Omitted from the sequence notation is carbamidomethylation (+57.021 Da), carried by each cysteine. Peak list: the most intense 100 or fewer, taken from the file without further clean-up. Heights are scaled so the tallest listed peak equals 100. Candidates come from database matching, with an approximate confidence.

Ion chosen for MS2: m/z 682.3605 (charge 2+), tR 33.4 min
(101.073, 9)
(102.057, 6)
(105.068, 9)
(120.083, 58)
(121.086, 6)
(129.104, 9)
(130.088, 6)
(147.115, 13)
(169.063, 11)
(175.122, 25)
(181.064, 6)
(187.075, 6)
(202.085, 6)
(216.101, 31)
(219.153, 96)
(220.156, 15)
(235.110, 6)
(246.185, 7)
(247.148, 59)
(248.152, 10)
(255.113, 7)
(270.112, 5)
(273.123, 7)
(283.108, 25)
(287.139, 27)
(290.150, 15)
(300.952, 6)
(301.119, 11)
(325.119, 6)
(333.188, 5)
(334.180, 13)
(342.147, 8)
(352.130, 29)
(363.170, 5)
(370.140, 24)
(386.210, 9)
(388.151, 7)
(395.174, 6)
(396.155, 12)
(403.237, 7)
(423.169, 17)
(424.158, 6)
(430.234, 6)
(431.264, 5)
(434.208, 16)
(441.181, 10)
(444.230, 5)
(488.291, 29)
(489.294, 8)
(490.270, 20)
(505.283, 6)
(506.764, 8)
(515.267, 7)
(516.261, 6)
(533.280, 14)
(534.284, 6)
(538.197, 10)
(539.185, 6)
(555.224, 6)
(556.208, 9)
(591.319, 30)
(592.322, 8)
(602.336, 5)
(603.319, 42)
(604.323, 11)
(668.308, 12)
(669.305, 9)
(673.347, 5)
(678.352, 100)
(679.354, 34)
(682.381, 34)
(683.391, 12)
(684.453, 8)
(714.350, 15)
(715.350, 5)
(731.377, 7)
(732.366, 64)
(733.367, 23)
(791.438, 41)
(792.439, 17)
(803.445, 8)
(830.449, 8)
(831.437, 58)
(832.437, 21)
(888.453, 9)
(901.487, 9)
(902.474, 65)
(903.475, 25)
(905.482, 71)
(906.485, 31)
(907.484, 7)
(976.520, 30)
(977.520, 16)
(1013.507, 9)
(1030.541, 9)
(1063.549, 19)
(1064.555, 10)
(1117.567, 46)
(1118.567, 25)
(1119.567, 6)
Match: VFSQAVEN(+0.98)GGQVK, probability 99%
Modified residues: deamidation on N8; Formula: C59H94N16O21; Error: +20.9 ppm; Intensity explained: 51%; Bond coverage: 10 of 12; Source protein: Aspartate--tRNA ligase (aspS, A0A1D2K775); Location: 312-324; Observed mass: 1362.706 Da
Ion assignments: y1 at 147.115 | y2 at 246.185 | y4 at 431.264 | y5 at 488.291 | y6 at 603.319 | y7 at 732.366 | y8 at 831.437 | y9 at 902.474 | y10 at 1030.541 | y11 at 1117.567 | b2 at 247.148 | b3 at 334.180 | b5 at 533.280 | y1-H2O at 129.104 | y1-NH3 at 130.088 | y7-H2O at 714.350 | y10-NH3 at 1013.507 | y10-H2O++ at 506.764 | b4-H2O at 444.230 | b5-H2O at 515.267 | a2 at 219.153 | a5 at 505.283 | p-H2O++ at 673.347 | internal SQ at 216.101 | internal FS at 235.110 | internal SQA at 287.139 | internal FSQ at 363.170 | internal SQAV at 386.210 | internal FSQA at 434.208 | imm Q at 101.073 | imm E at 102.057 | imm F at 120.083 | imm F M+1 at 121.086 | a2 M+1 at 220.156 | b2 M+1 at 248.152 | y5 M+1 at 489.294 | b5 M+1 at 534.284 | y6 M+1 at 604.323 | y7-H2O M+1 at 715.350 | y7 M+1 at 733.367 | y8 M+1 at 832.437 | y9 M+1 at 903.475 | y11 M+1 at 1118.567 | y11 M+2 at 1119.567

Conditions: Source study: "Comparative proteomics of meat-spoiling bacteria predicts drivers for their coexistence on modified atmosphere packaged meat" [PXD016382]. Conditions of this sample: material: bacterial cells; medium: meat simulation medium; time: exponential growth phase. Digestion protease: trypsin. The spectra come from Q Exactive HF-X, and fragmentation was by HCD.